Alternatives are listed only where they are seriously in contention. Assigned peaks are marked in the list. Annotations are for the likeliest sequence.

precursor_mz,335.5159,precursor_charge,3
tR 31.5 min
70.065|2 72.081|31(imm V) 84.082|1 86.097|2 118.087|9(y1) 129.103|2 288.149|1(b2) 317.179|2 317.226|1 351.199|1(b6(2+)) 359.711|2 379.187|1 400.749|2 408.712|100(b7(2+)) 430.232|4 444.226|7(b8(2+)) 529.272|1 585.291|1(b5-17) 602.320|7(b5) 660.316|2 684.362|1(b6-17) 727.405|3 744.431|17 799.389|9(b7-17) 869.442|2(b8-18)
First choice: RMSARVDAV (possible) / RMASRVDAV (unlikely)
Different peptides fit this precursor.

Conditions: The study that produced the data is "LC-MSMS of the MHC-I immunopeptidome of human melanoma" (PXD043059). Material from Homo sapiens was analysed. The sample: extract: MHC class I immunoprecipitated peptides. The spectra come from peptides that were not subjected to protease digestion. Spectra from orbitrap.